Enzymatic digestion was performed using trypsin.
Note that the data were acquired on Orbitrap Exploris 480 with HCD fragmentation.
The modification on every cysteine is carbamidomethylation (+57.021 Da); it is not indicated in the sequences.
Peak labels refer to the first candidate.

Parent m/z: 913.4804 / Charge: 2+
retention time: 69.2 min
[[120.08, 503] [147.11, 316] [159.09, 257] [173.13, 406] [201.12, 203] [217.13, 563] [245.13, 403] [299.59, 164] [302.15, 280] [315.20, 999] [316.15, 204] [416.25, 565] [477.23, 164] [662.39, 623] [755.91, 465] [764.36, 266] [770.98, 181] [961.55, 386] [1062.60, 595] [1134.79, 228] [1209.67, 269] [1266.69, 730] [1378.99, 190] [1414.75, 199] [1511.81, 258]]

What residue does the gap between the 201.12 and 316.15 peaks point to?
A gap of 115.03 fits aspartate (D), residue mass 115.03.

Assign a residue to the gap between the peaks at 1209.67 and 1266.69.
The peaks are 57.02 apart, matching glycine (G) with residue mass 57.02.

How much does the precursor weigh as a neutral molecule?
It comes to 1824.946 Da, via (m/z − 1.00728) × 2.

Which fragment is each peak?
315.20 y3 | 1266.69 y11 | 662.39 y6 | 1062.60 y9 | 416.25 y4 | 217.13 internal-PF-CO | 120.08 immonium F | 755.91 y13++ | 173.13 a2 | 245.13 internal-PF | 961.55 y8 | 147.11 y1 | 302.15 internal-PFG | 1209.67 y10 | 764.36 b7 | 159.09 immonium W | 316.15 b3 | 201.12 b2

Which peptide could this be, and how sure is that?
VTDPFGFTWIFVTPAK
Confidence: very strong
Could also be: none close

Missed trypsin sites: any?
Zero missed sites.